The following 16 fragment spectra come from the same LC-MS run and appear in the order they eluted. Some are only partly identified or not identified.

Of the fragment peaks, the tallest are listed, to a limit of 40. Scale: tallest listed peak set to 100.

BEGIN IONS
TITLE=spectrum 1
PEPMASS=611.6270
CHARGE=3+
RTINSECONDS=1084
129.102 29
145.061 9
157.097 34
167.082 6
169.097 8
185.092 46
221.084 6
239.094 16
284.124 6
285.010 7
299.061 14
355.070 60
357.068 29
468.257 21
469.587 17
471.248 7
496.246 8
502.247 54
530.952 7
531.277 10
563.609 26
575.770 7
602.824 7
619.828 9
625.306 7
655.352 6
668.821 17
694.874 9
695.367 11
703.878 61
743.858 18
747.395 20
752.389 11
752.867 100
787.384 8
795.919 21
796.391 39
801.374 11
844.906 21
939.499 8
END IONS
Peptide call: GSPSPASVSSGRKS[+79.9663]PHSK [toss-up]; or GSPSPASVS[+79.9663]SGRKSPHSK [long shot]; or GSPSPASVSS[+79.9663]GRKSPHSK [long shot]
The site of the modification is ambiguous.
Fragment ions, taking the likeliest candidate:
y4: 468.257
y10 2+: 575.770
y11 2+: 625.306
y12 2+: 668.821
y14 2+: 752.867
y16 2+: 844.906
y16 3+: 563.609
b2: 145.061
y1-H2O: 129.102
y12-H3PO4 2+: 619.828
y13-H3PO4 2+: 655.352
y14-H3PO4 2+: 703.878
y14-H2O 2+: 743.858
y15-H3PO4 2+: 747.395
y15-H2O 2+: 787.384
y16-H3PO4 2+: 795.919
internal SP-CO: 157.097
internal SP-H2O: 167.082
internal PA: 169.097
internal SP: 185.092

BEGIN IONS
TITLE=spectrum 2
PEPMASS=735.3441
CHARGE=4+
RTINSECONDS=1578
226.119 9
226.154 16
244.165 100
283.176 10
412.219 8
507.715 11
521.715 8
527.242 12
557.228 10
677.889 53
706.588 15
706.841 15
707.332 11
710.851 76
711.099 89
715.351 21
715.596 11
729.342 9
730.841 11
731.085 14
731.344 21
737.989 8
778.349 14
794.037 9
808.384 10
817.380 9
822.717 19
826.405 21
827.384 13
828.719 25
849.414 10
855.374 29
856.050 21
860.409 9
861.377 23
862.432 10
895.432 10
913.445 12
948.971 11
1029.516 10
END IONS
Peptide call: RSVS[+79.9663]HGSNHAQNAEEQRNEPSVSIPK [long shot]; or RS[+79.9663]VSHGSNHAQNAEEQRNEPSVSIPK [long shot]; or RSVSHGS[+79.9663]NHAQNAEEQRNEPSVSIPK [long shot]
The site of the modification is ambiguous.
Fragment ions, taking the likeliest candidate:
y2: 244.165
y15 2+: 849.414
y16 2+: 913.445
y17 2+: 948.971
b9 2+: 521.715
b10 2+: 557.228
b19 3+: 737.989
b23 3+: 861.377
y2-H2O: 226.154
b14-H3PO4 2+: 729.342
parent-H3PO4 4+: 710.851
parent-H2O 4+: 730.841
parent-NH3 4+: 731.085
parent-H3PO4 4+ isotope: 711.099

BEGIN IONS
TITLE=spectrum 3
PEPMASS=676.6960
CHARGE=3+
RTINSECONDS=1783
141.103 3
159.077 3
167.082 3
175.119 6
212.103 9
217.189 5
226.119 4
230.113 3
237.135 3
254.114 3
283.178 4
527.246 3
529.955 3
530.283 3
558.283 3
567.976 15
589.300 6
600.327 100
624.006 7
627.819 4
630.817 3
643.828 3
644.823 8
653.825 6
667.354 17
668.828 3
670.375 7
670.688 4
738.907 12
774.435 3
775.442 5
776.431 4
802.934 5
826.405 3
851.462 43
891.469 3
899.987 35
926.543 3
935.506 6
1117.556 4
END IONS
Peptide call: ASAPPQHQERPGAVAIGSVR [very likely]
Fragment ions:
y1: 175.119
y10: 926.543
y13 2+: 670.375
y14 2+: 738.907
y15 2+: 802.934
y16 2+: 851.462
y17 2+: 899.987
y17 3+: 600.327
y18 2+: 935.506
y18 3+: 624.006
b2: 159.077
b3: 230.113
y17-NH3 2+: 891.469
b3-H2O: 212.103
parent-H2O 3+: 670.688
internal PGA: 226.119

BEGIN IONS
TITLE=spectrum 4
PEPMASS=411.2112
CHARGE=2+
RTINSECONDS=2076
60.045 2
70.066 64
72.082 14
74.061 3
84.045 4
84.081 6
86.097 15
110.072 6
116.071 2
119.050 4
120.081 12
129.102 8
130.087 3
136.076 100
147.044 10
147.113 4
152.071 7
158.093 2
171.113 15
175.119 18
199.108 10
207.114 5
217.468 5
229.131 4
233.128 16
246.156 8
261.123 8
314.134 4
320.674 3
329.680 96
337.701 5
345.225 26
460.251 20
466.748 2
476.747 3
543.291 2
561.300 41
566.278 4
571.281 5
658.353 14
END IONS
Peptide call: YPTDVAR [near certain]
Fragment ions:
y1: 175.119
y2: 246.156
y3: 345.225
y4: 460.251
y5: 561.300
y6: 658.353
y6 2+: 329.680
b2: 261.123
y1-NH3: 158.093
y2-NH3: 229.131
y5-H2O: 543.291
y6-H2O 2+: 320.674
a2: 233.128
internal VA: 171.113
internal PT: 199.108
internal PTD: 314.134
imm. P: 70.066
imm. V: 72.082
imm. T: 74.061
imm. Y: 136.076

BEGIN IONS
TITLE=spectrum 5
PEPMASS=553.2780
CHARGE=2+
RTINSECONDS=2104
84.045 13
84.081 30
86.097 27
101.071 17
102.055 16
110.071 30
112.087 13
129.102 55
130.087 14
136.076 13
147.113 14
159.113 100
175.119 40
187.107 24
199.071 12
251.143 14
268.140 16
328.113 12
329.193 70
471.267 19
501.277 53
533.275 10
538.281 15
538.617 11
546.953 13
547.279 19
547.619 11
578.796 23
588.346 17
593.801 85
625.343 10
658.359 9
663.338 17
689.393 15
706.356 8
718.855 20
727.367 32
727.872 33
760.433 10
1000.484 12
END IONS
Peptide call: ESEATNSVRL [very likely]
Fragment ions:
y5: 588.346
y6: 689.393
y7: 760.433
b2-H2O: 199.071
b3-H2O: 328.113
a1: 102.055
imm. E-H2O: 84.045
imm. L/I: 86.097
imm. R-NH3: 112.087

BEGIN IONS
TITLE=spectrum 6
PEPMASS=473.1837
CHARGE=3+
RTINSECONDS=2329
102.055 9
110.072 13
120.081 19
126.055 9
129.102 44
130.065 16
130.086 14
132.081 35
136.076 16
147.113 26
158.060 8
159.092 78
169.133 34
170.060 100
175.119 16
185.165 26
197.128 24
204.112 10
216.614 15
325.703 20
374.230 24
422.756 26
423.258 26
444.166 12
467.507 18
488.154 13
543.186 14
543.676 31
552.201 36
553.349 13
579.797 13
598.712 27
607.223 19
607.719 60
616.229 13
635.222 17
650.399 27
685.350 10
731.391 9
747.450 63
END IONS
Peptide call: WQSEAEDAMQGK + a calcium ion in place of two protons (+37.947 Da) (site open) [toss-up]
Fragment ions:
y1: 147.113
y8 2+: 444.166
y10 2+: 552.201
y11 2+: 616.229
y1-H2O: 129.102
y1-NH3: 130.086
y11-H2O 2+: 607.223
y11-NH3 2+: 607.719
parent-NH3 3+: 467.507
imm. E: 102.055
imm. W: 159.092

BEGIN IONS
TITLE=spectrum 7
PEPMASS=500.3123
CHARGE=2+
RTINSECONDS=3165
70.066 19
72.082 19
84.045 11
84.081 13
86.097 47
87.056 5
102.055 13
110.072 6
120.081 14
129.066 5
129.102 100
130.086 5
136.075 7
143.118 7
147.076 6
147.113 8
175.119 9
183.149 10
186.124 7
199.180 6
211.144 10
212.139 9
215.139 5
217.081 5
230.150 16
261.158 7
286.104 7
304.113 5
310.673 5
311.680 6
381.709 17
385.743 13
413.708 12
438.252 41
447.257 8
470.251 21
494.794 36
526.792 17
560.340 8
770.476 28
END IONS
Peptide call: TKPLLSVNK [near certain]
Fragment ions:
y1: 147.113
y2: 261.158
y4: 447.257
y5: 560.340
y7: 770.476
y7 2+: 385.743
b2: 230.150
y1-H2O: 129.102
y1-NH3: 130.086
b2-H2O: 212.139
imm. P: 70.066
imm. V: 72.082
imm. K-NH3: 84.081
imm. L/I: 86.097
imm. N: 87.056

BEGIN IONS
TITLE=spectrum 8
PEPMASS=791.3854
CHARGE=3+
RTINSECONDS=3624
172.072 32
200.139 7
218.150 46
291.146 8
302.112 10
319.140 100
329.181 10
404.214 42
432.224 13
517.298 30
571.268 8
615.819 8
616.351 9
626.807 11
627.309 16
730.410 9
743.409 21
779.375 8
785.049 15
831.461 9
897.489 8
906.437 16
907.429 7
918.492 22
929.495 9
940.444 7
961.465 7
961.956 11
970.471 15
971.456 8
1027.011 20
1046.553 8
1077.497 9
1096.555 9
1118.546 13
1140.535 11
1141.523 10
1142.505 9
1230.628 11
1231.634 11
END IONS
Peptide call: NGFIQSLKDDPSQSTNVLGEAK with an aluminium ion in place of three protons (+23.958 Da) (unlocalised) [very likely]
Fragment ions:
y2: 218.150
y4: 404.214
y5: 517.298
y7: 730.410
y8: 831.461
y9: 918.492
y10: 1046.553
y12: 1230.628
y12 2+: 615.819
b2: 172.072
b3: 319.140
b4: 432.224
b10: 1142.505
y2-H2O: 200.139
y3-H2O: 329.181
y18-H2O 2+: 961.956
b3-NH3: 302.112
a3: 291.146
y12 isotope: 1231.634

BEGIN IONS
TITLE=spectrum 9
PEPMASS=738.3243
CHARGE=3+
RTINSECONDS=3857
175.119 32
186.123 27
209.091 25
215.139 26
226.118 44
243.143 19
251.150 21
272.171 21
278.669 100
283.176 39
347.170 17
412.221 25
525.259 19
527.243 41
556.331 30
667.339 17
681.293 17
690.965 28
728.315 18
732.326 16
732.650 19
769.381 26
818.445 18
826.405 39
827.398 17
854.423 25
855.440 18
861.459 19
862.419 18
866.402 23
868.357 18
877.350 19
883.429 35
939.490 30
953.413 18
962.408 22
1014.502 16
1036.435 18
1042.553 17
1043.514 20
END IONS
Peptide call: AAFGISDSYVDGSSFDPQRR with a calcium ion in place of two protons (+37.947 Da) (unlocalised) [toss-up]
Fragment ions:
y1: 175.119
y4: 556.331
y4 2+: 278.669
y9 2+: 525.259
y15 2+: 877.350
y17 2+: 962.408
y18 3+: 690.965
b4: 347.170
y15-H2O 2+: 868.357
y17-H2O 2+: 953.413
parent-H2O 3+: 732.326
parent-NH3 3+: 732.650

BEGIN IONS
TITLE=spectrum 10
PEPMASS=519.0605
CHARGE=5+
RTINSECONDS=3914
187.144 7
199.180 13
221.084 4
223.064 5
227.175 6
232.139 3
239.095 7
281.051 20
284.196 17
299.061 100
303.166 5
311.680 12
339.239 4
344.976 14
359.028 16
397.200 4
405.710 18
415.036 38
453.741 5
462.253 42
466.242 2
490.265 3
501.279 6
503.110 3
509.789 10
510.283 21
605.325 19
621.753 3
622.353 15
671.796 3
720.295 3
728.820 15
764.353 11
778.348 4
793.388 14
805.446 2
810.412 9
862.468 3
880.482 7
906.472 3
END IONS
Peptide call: TIIDKSSEMGIENVILGMPHRGR + a calcium ion in place of two protons (+37.947 Da) (site open) [toss-up]
Fragment ions:
y2: 232.139
y5: 622.353
y5 2+: 311.680
y7: 810.412
y7 2+: 405.710
y8 2+: 462.253
b12 2+: 671.796
b13 2+: 728.820
b14 2+: 778.348
y5-NH3: 605.325
y5-NH3 2+: 303.166
y7-NH3: 793.388
y7-NH3 2+: 397.200
y8-NH3: 906.472
y8-NH3 2+: 453.741
y9-NH3 2+: 510.283
b13-NH3 2+: 720.295
a2: 187.144
internal II-CO: 199.180
internal II: 227.175
internal ILG: 284.196

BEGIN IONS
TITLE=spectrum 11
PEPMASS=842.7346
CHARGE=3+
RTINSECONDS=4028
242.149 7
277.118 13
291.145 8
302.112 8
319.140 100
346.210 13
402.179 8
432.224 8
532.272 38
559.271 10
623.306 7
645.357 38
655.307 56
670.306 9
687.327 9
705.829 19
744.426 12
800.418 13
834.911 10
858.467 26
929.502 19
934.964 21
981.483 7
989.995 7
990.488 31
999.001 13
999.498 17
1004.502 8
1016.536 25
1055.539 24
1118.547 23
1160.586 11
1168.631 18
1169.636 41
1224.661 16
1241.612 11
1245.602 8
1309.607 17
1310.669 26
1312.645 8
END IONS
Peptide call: NGFIQSLKDDPS[+79.9663]QSANVLGEAQK [very likely]
Fragment ions:
y3: 346.210
y5: 532.272
y6: 645.357
y7: 744.426
y8: 858.467
y9: 929.502
y10: 1016.536
b3: 319.140
b4: 432.224
b10: 1118.547
y13-H3PO4: 1310.669
y16-H3PO4 2+: 834.911
y18-H3PO4 2+: 934.964
y19-H3PO4 2+: 999.001
y20-H3PO4 2+: 1055.539
b3-NH3: 302.112
a3: 291.145
internal IQ: 242.149
y19-H3PO4 2+ isotope: 999.498

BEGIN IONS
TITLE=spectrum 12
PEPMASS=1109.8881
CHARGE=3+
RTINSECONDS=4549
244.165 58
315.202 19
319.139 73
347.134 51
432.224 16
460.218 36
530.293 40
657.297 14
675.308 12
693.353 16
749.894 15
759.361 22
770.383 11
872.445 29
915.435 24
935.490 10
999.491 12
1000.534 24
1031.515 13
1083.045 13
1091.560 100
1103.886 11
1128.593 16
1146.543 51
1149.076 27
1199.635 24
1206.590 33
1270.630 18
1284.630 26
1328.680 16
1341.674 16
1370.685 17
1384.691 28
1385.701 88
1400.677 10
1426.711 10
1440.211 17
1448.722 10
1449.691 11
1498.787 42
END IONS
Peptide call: NGFIQS[+27.9949]LKDDPSQSANVLGEAQKLNDSQAPK [likely]; or [+27.9949]-NGFIQSLKDDPSQSANVLGEAQKLNDSQAPK [long shot]
The site of the modification is ambiguous.
Fragment ions, taking the likeliest candidate:
y2: 244.165
y3: 315.202
y5: 530.293
y7: 759.361
y8: 872.445
y9: 1000.534
y10: 1128.593
y11: 1199.635
y12: 1328.680
y13: 1385.701
y13 2+: 693.353
y14: 1498.787
y14 2+: 749.894
y18 2+: 935.490
y21 2+: 1091.560
y22 2+: 1149.076
y23 2+: 1206.590
y24 2+: 1270.630
y26 2+: 1384.691
y27 2+: 1448.722
b3: 319.139
b4: 432.224
b6: 675.308
b9: 1031.515
b10: 1146.543
b17 2+: 915.435
y21-NH3 2+: 1083.045
y27-NH3 2+: 1440.211
b6-H2O: 657.297
b7-H2O: 770.383
parent-H2O 3+: 1103.886

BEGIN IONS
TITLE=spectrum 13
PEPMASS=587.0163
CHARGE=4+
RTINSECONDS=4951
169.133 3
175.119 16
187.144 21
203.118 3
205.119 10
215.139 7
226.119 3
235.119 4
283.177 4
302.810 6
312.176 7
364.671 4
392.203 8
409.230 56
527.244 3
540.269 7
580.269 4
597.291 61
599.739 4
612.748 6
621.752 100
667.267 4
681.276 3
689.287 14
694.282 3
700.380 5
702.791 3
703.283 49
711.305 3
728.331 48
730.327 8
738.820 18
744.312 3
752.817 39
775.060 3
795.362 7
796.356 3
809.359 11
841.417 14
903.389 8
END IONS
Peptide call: TIIDMSSANGVDYVIMGMPHR, carrying a calcium ion in place of two protons (+37.947 Da) at an undetermined site [toss-up]
Fragment ions:
y1: 175.119
y2: 312.176
y3: 409.230
y3 2+: 205.119
y4: 540.269
y5: 597.291
y6: 728.331
y6 2+: 364.671
y7: 841.417
b2: 215.139
y3-NH3: 392.203
y5-NH3: 580.269
y6-NH3: 711.305
a2: 187.144
internal PH: 235.119

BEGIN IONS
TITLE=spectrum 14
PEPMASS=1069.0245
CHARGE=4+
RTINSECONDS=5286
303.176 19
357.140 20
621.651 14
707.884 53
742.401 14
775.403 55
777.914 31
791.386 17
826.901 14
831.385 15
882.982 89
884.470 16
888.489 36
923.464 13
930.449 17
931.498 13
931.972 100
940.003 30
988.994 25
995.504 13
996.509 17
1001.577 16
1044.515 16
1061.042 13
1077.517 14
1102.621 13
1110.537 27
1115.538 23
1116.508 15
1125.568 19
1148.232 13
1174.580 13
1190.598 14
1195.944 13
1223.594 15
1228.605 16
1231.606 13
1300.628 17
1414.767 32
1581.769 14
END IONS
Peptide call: ADTSSQGALVFLSKDYEIENQNPLAS[+79.9663]PTNTLLGSAKEQR [very likely]
Fragment ions:
y2: 303.176
y7: 775.403
y8: 888.489
y9: 1001.577
y10: 1102.621
y13: 1414.767
y13 2+: 707.884
y14: 1581.769
y14 2+: 791.386
y15 2+: 826.901
y17 2+: 931.972
y17 3+: 621.651
y18 2+: 988.994
y21 2+: 1174.580
y30 3+: 1148.232
y33 3+: 1228.605
b9: 831.385
b10: 930.449
b11: 1077.517
b12: 1190.598
y14-H3PO4 2+: 742.401
y15-H3PO4 2+: 777.914
y17-H3PO4 2+: 882.982
y17-NH3 2+: 923.464
y18-H3PO4 2+: 940.003
y20-H3PO4 2+: 1061.042
y21-H3PO4 2+: 1125.568
b4-H2O: 357.140
parent-H3PO4 4+: 1044.515

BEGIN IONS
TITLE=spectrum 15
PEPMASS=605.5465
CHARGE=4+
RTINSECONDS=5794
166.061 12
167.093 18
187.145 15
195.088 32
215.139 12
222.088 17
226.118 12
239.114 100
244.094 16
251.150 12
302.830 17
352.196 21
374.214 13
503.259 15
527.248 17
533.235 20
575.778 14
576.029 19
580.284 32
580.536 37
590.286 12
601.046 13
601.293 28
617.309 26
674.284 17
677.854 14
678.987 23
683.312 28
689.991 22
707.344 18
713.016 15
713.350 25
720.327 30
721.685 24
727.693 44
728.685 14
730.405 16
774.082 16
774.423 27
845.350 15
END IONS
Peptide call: not identified

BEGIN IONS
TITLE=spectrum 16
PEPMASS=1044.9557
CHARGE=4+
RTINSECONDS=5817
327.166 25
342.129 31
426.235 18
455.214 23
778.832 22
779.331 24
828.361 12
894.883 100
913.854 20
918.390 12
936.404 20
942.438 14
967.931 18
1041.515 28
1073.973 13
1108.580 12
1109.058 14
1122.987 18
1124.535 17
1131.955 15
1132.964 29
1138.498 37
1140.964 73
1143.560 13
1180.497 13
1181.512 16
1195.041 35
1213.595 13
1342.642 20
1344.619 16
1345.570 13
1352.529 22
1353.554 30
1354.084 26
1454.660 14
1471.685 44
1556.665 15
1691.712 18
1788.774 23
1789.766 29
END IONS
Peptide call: LGLGIDEDEVTAEEPSAAVPDEIPPLEGDEDASRMEEVD with a calcium ion in place of two protons (+37.947 Da); the site is not settled [toss-up]
Fragment ions:
y8: 936.404
y10: 1180.497
y12: 1352.529
y15: 1691.712
y16: 1788.774
y16 2+: 894.883
y20 2+: 1140.964
y25 2+: 1353.554
b9: 942.438
b10: 1041.515
b12: 1213.595
b13: 1342.642
b14: 1471.685
y8-H2O: 918.390
y20-H2O 2+: 1131.955
y21-H2O 2+: 1181.512
b11-H2O: 1124.535
internal PSAA: 327.166
internal PSAAV: 426.235
y16 isotope: 1789.766

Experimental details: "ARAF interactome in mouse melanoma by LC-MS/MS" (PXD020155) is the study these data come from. The sample analysed here came from Mus musculus. Sample conditions: strain: NRAS-mutated mouse melanoma cells; material: cultured melanoma cells; medium: HAM F-12 with 10% fetal bovine serum; extract: anti-ARAF immunoprecipitation, on-bead tryptic digest. Digestion: trypsin. Note that the data were acquired on Q Exactive HF-X with HCD fragmentation.